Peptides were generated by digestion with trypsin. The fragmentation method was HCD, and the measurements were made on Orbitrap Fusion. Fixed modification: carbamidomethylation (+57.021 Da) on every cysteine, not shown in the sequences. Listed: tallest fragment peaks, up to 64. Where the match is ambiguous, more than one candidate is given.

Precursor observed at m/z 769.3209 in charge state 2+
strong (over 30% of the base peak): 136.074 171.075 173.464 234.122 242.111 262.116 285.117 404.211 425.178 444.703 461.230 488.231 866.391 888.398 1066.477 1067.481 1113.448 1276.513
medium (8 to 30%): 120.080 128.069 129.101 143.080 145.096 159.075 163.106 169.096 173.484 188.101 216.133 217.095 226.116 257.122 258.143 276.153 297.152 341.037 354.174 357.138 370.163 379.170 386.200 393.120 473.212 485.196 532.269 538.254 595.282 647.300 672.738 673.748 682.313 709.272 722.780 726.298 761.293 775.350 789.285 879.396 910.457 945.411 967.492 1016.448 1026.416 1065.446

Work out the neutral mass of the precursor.
Applying (m/z − 1.00728) × 2 yields 1536.627 Da.

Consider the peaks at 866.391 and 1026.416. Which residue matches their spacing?
Between the peaks lies a gap of 160.025, matching cysteine (C) with carbamidomethylation, for which the residue mass is 160.031.

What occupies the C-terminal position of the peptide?
Lysine, symbol K.

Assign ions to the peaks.
276.153 is y_2+, 488.231 is y_4+, 682.313 is y_6+, 866.391 is y_8+, 1026.416 is y_9+, 1113.448 is y_10+, 1276.513 is y_11+, 262.116 is b_2+, 425.178 is b_3+, 129.101 is y_1-H2O+, 258.143 is y_2-H2O+, 234.122 is a_2+, 242.111 is int(PSG), 379.170 is int(PSGH), 120.080 is F immonium, 136.074 is Y immonium

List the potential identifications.
  NFYSCPSGHPDEK (firm)

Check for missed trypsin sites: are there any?
No missed cleavages.